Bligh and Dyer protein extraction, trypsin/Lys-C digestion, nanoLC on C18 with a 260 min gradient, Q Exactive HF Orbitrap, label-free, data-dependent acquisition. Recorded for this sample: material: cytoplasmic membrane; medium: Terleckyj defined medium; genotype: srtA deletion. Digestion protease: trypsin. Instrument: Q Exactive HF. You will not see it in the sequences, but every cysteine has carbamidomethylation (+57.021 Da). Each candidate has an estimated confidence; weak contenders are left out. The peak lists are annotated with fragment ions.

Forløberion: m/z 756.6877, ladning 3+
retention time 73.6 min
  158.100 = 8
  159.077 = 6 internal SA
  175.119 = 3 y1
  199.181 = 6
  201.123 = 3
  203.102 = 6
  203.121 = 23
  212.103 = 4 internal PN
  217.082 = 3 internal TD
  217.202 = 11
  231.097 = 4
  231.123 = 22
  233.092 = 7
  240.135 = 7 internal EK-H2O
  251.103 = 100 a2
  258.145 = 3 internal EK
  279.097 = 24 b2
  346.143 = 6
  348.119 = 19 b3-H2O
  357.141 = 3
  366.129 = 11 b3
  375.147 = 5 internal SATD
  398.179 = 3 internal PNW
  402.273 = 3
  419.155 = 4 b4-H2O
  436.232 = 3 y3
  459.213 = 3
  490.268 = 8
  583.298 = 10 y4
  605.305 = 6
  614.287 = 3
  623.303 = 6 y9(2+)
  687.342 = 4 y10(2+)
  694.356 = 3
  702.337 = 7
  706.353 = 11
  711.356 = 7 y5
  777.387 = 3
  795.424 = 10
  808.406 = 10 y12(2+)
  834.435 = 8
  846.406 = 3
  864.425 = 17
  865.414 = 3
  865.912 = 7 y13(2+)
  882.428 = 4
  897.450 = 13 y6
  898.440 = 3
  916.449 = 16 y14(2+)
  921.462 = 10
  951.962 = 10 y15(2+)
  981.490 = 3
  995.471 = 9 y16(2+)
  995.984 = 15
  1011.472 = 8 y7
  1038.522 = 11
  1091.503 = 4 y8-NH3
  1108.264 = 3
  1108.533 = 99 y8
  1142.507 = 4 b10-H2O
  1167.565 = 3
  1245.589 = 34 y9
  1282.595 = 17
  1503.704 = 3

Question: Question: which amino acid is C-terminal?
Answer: Arginine (R).

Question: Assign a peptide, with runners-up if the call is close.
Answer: DYSATDIEKHPNWQFFNR (99%)

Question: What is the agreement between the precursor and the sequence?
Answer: The m/z should be 756.6871 in theory, so the error is +0.7 ppm.

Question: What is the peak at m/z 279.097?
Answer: The signal at m/z 279.097 corresponds to b2, namely the first 2 residues (DY), charge 1+.

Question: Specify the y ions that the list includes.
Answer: y1, y3, y4, y5, y6, y7, y8, y9, y10, y12, y13, y14, y15 and y16.

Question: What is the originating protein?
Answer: YfhO family protein (IGS65_007125, A0AAX1K1T0), residues 653 to 670.